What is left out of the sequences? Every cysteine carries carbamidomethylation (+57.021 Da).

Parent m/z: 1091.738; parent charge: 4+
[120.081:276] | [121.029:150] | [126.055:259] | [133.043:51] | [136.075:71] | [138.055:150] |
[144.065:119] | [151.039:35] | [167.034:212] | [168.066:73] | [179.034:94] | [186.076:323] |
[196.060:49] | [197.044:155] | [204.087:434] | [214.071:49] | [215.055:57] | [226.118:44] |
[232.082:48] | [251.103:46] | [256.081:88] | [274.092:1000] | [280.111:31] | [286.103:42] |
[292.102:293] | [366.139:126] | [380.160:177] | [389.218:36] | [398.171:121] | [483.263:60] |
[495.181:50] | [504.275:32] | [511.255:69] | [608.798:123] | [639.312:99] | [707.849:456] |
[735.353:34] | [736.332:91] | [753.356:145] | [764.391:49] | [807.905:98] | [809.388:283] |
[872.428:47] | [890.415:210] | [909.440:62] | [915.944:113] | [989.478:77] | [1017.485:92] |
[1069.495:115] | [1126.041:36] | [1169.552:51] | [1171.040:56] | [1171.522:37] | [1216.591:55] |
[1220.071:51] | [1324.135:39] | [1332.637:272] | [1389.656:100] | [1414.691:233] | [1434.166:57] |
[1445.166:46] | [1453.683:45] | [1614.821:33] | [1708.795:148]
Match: YSFLQNPQTSLCFSESIPTPSNREETQQK plus O-linked sugar of composition HexNAc1Hex1NeuAc2 (+947.323 Da), site not determined
Estimated confidence: very likely
Not ruled out: none in contention
Observed mass: 4362.923 Da
Annotation:
[120.081:276] = imm. F | [121.029:150] = ? | [126.055:259] = ? | [133.043:51] = imm. C(cam) | [136.075:71] = imm. Y | [138.055:150] = HexNAc fragment |
[144.065:119] = HexNAc fragment | [151.039:35] = ? | [167.034:212] = ? | [168.066:73] = HexNAc-2H2O | [179.034:94] = ? | [186.076:323] = HexNAc-H2O |
[196.060:49] = ? | [197.044:155] = ? | [204.087:434] = HexNAc | [214.071:49] = ? | [215.055:57] = ? | [226.118:44] = internal PQ |
[232.082:48] = ? | [251.103:46] = b2 | [256.081:88] = ? | [274.092:1000] = NeuAc-H2O | [280.111:31] = ? | [286.103:42] = ? |
[292.102:293] = NeuAc | [366.139:126] = HexHexNAc | [380.160:177] = b3-H2O | [389.218:36] = internal FLQ | [398.171:121] = b3 | [483.263:60] = a4 |
[495.181:50] = ? | [504.275:32] = y4 | [511.255:69] = b4 | [608.798:123] = y10^2 | [639.312:99] = b5 | [707.849:456] = y12^2 |
[735.353:34] = ? | [736.332:91] = b6-NH3 | [753.356:145] = b6 | [764.391:49] = y13^2 | [807.905:98] = y14^2 | [809.388:283] = ? |
[872.428:47] = y15^2 | [890.415:210] = ? | [909.440:62] = ? | [915.944:113] = y16^2 | [989.478:77] = y17^2 | [1017.485:92] = ? |
[1069.495:115] = y18^2 | [1126.041:36] = y19^2 | [1169.552:51] = y20^2 | [1171.040:56] = ? | [1171.522:37] = ? | [1216.591:55] = y10 |
[1220.071:51] = y21^2 | [1324.135:39] = ? | [1332.637:272] = y23^2 | [1389.656:100] = y24^2 | [1414.691:233] = y12 | [1434.166:57] = ? |
[1445.166:46] = y25-NH3^2 | [1453.683:45] = y25^2 | [1614.821:33] = y14 | [1708.795:148] = Y0^2

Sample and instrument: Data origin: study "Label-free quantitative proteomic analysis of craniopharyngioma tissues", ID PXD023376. Sampled organism(s): Homo sapiens. Recorded for this sample: material: tumor tissue; clinical group: adamantinomatous craniopharyngioma. Proteins were digested with trypsin. Mass spectrometer Q Exactive Plus, fragmentation HCD.